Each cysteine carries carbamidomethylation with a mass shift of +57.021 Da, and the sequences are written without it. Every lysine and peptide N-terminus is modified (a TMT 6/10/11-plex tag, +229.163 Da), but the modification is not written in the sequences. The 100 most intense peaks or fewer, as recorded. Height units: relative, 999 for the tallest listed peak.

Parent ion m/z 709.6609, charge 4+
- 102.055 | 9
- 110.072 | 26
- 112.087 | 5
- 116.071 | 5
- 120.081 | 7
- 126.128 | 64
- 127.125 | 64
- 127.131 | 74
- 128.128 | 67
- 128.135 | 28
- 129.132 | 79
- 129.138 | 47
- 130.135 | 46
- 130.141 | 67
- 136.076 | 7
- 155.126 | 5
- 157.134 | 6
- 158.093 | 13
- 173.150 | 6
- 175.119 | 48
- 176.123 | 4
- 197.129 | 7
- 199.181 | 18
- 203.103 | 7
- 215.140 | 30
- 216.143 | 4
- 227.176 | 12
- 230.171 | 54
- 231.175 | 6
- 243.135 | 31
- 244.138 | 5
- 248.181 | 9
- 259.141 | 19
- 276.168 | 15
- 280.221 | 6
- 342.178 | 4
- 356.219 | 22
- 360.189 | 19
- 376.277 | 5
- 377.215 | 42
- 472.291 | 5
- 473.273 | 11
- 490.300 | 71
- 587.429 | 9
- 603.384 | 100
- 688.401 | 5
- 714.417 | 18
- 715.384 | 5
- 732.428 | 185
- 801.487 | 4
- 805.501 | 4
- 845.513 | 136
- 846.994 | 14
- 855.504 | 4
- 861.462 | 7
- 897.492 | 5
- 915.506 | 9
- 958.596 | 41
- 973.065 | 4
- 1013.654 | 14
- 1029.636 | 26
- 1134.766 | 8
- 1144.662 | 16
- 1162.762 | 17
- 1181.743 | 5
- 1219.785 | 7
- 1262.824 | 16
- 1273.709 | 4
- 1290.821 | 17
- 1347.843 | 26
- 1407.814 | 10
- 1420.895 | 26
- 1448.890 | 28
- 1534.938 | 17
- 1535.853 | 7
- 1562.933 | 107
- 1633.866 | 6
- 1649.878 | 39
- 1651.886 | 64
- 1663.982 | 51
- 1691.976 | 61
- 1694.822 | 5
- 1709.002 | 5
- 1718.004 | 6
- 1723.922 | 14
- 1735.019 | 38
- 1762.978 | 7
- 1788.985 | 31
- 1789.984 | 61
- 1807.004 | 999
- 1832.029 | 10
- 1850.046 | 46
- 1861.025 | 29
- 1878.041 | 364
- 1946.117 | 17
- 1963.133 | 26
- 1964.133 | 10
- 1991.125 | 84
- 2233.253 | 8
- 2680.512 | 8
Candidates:
* KSMKGAGTNEDALIEILTTR (99%)
Monoisotopic mass: 2834.6144 Da
Precursor error: +0.0 ppm
Matched intensity: 90%
Organism: Homo sapiens
Neutral mass: 2834.614 Da
Marked peaks: [(175.119, "y1"), (276.168, "y2"), (377.215, "y3"), (490.300, "y4"), (603.384, "y5"), (732.428, "y6"), (845.513, "y7"), (958.596, "y8"), (1029.636, "y9"), (1144.662, "y10"), (1273.709, "y11"), (587.429, "b1"), (805.501, "b3"), (1162.762, "b4"), (1219.785, "b5"), (1290.821, "b6"), (1347.843, "b7"), (1448.890, "b8"), (1562.933, "b9"), (1691.976, "b10"), (1807.004, "b11"), (1878.041, "b12"), (1991.125, "b13"), (2233.253, "b15"), (158.093, "y1-NH3"), (259.141, "y2-NH3"), (360.189, "y3-NH3"), (472.291, "y4-H2O"), (473.273, "y4-NH3"), (714.417, "y6-H2O"), (1788.985, "b11-H2O"), (1789.984, "b11-NH3"), (1861.025, "b12-NH3"), (1134.766, "a4"), (1262.824, "a6"), (1420.895, "a8"), (1534.938, "a9"), (1663.982, "a10"), (1850.046, "a12"), (1963.133, "a13"), (197.129, "LT-H2O internal"), (199.181, "LI-CO internal"), (203.103, "TT internal"), (215.140, "LT internal"), (227.176, "LI internal"), (243.135, "IE internal"), (356.219, "LIE internal"), (102.055, "immonium E"), (112.087, "immonium R-NH3"), (230.171, "whole tag"), (126.128, "tag reporter"), (127.125, "tag reporter"), (127.131, "tag reporter"), (128.128, "tag reporter"), (128.135, "tag reporter"), (129.132, "tag reporter"), (129.138, "tag reporter"), (130.135, "tag reporter"), (130.141, "tag reporter"), (176.123, "y1 iso1"), (216.143, "LT internal iso1"), (231.175, "whole tag iso1"), (244.138, "IE internal iso1"), (1964.133, "a13 iso1")]

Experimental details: Sampled organism(s): Homo sapiens. Human iPSC-derived alveolar epithelial type 2 cells (iAEC2s) engineered with a doxycycline-inducible oncogenic KRAS G12D cassette were used to model the earliest events of lung adenocarcinoma initiation. Dox-exposed and vehicle-exposed cells were compared by TMT-labelled deep proteomics and phosphoproteomics; all eight samples were pooled in one TMT set, so every run holds both conditions. Sample conditions: strain: iPSC line with NKX2-1 GFP and SFTPC tdTomato reporters; material: iPSC-derived alveolar epithelial type 2 cells; genotype: doxycycline-inducible KRAS G12D in AAVS1; extract: whole proteome; tmt mix: doxycycline vs vehicle. The enzyme used for digestion was trypsin. The instrument used was Q Exactive HF-X. Where isotope peaks gave a fragment's charge, it was converted to its singly charged m/z.